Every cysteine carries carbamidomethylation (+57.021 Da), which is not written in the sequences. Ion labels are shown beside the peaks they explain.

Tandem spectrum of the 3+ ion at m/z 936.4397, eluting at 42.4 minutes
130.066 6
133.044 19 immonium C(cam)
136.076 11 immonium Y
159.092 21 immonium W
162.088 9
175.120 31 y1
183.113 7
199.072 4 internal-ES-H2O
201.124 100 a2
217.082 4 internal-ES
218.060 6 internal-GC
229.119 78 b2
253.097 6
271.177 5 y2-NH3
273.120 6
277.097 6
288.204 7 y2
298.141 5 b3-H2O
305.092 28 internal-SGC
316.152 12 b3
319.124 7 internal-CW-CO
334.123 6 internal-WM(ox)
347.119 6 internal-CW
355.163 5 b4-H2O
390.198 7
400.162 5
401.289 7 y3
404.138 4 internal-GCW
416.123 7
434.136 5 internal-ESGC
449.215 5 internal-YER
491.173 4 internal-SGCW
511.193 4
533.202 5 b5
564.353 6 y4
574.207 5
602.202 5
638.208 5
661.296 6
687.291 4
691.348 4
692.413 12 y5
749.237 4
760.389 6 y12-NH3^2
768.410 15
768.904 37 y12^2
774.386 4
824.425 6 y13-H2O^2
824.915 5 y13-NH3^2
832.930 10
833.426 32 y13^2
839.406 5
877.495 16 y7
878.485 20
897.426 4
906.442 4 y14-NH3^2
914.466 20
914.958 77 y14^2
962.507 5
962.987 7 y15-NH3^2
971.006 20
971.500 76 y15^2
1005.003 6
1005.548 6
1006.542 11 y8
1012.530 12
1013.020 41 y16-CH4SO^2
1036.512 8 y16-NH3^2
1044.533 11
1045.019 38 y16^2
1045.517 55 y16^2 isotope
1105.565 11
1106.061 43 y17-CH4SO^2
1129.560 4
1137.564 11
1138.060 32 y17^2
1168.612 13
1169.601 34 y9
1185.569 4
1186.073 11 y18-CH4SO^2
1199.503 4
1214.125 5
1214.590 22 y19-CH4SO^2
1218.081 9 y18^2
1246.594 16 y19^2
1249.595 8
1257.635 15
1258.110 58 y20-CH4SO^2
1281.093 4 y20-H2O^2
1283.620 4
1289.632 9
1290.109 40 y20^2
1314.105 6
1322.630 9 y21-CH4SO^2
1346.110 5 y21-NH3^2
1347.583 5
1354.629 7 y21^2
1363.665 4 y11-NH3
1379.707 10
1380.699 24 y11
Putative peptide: VESGCWM(ox)LYERPNYQ(deam)GQQYLLR, probability 55% or VESGCWM(ox)LYERPN(deam)YQGQQYLLR, probability 25% or VESGCWM(ox)LYERPNYQGQ(deam)QYLLR, probability 10%
The site of the modification is ambiguous.
Protein's organism: Homo sapiens

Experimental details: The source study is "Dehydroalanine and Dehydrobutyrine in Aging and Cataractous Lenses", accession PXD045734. Sample: Homo sapiens. Conditions of this sample: material: lens fiber cells; extract: urea-insoluble fraction; lens region: inner nucleus. Protein digestion was performed with trypsin. The peptide ions were fragmented by HCD; the mass spectrometer was Q Exactive.